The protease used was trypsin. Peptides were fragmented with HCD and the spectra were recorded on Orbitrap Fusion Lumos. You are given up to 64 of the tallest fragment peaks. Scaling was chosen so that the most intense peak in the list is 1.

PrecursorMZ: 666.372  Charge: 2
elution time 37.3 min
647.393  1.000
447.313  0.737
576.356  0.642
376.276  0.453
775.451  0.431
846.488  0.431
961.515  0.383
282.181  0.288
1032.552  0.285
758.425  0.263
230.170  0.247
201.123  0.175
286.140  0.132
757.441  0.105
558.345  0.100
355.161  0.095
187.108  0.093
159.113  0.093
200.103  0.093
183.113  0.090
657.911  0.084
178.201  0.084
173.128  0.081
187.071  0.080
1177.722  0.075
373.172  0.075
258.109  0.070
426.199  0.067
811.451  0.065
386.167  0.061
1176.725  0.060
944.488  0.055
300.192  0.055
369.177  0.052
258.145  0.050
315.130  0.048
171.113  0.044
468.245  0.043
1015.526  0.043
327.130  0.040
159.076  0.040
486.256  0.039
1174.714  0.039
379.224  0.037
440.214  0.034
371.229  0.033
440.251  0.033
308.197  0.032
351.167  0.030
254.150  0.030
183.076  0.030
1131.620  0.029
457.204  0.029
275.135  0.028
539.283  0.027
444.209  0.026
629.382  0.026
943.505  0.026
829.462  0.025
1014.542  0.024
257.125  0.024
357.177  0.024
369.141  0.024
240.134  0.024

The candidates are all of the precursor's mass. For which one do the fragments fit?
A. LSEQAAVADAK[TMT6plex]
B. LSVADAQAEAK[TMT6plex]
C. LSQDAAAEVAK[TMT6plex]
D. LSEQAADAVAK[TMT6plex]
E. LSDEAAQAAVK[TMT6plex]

B

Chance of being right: 99%
Assignments: 376.28 is y_1+, 447.31 is y_2+, 576.36 is y_3+, 647.39 is y_4+, 775.45 is y_5+, 846.49 is y_6+, 961.52 is y_7+, 1032.55 is y_8+, 1131.62 is y_9+, 201.12 is b_2+, 300.19 is b_3+, 371.23 is b_4+, 486.26 is b_5+, 558.35 is y_3-H2O+, 629.38 is y_4-H2O+, 757.44 is y_5-H2O+, 758.43 is y_5-NH3+, 379.22 is y_5-H2O++, 829.46 is y_6-NH3+, 943.51 is y_7-H2O+, 944.49 is y_7-NH3+, 1014.54 is y_8-H2O+, 1015.53 is y_8-NH3+, 183.11 is b_2-H2O+, 282.18 is b_3-H2O+, 468.25 is b_5-H2O+, 539.28 is b_6-H2O+, 173.13 is a_2+, 159.08 is int(AD-CO), 159.11 is int(SV-CO), 171.11 is int(VA), 187.07 is int(AD), 187.11 is int(SV), 200.10 is int(AQ), 240.13 is int(SVA-H2O), 258.11 is int(ADA), 258.15 is int(SVA), 286.14 is int(VAD), 315.13 is int(DAQ), 357.18 is int(VADA), 373.17 is int(SVAD), 386.17 is int(ADAQ), 230.17 is tag ion